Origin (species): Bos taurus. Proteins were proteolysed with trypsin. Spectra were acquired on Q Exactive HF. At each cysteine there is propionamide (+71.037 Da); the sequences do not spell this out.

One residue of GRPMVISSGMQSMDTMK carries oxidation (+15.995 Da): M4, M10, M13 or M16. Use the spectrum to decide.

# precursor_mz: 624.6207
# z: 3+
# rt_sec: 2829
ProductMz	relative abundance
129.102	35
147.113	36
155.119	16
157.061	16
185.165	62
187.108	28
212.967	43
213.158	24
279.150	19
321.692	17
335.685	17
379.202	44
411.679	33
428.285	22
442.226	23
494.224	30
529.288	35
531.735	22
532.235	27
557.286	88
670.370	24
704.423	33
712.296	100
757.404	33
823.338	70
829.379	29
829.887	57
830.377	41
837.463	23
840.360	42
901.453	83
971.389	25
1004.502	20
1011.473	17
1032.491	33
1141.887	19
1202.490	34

b5 at 557.286, b9 at 901.453 and y11 at 1202.490: consistent with M4, not with M10. On the basis of b5 at 557.286, y6 at 712.296 and b9 at 901.453, the site that fits is M4, not M13. The evidence from b5 at 557.286, y6 at 712.296 and b9 at 901.453 fits M4 and not M16. Site: M4. Peptide: GRPM[Oxidation]VISSGMQSMDTMK.

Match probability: 0.99
Fragment assignments: y1-H2O 129.102; y1 147.113; int. VI-CO 185.165; int. VI 213.158; b5²⁺ 279.150; b6²⁺ 335.685; y3 379.202; y7-H2O²⁺ 411.679; b9-H2O²⁺ 442.226; y4 494.224; a5 529.288; b5 557.286; b6 670.370; y6 712.296; b7 757.404; y7-NH3 823.338; y7 840.360; b9 901.453; y8 971.389; a10 1004.502; b10 1032.491; y11 1202.490